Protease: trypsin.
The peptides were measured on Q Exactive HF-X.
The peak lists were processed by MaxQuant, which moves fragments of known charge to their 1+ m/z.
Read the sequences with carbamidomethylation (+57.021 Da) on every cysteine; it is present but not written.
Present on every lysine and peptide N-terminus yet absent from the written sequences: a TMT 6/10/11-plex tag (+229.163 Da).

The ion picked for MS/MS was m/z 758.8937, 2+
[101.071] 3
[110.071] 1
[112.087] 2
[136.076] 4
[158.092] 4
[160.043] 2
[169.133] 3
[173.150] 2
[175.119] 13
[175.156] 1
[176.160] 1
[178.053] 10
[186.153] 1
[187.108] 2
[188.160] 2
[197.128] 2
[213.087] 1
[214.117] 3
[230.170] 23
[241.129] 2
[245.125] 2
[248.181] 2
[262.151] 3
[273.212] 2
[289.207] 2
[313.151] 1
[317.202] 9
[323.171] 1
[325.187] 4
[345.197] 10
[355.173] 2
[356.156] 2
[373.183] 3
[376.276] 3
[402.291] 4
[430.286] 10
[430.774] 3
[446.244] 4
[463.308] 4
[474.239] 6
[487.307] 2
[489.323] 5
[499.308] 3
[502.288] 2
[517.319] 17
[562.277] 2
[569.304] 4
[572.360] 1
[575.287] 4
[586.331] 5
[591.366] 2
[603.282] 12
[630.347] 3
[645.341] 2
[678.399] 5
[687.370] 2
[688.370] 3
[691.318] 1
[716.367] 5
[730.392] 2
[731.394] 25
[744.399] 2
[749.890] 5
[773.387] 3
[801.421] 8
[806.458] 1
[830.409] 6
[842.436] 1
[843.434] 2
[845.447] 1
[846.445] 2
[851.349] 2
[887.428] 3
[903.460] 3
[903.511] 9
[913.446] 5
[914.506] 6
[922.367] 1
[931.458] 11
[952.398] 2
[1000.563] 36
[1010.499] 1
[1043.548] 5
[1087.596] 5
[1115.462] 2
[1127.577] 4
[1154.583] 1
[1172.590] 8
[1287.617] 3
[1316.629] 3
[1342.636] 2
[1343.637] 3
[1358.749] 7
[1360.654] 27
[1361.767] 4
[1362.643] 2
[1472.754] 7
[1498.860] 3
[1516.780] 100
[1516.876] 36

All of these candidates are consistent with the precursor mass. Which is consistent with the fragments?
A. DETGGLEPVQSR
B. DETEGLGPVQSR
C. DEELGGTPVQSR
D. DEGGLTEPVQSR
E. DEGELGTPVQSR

C = DEELGGTPVQSR. The b and y ion matches total 10 for A, 10 for B, 16 for C, 9 for D and 13 for E.

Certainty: confident, 99%
Fragment annotation:
y1 175.12
y2 262.15
y5 586.33
y7 744.40
y8 801.42
y9 914.51
y10 1043.55
y11 1172.59
b1 345.20
b2 474.24
b3 603.28
b4 716.37
b5 773.39
b6 830.41
b7 931.46
b9 1127.58
y1-NH3 158.09
y2-NH3 245.13
y3-NH3 373.18
y5-NH3 569.30
y11-H2O 1154.58
b7-H2O 913.45
b8-H2O 1010.50
a1 317.20
a2 446.24
a3 575.29
a4 688.37
a7 903.46
parent-H2O++ 749.89
parent 1516.78
internal GGTP 313.15
internal PVQ 325.19
immonium Q 101.07
immonium R-NH3 112.09
intact tag 230.17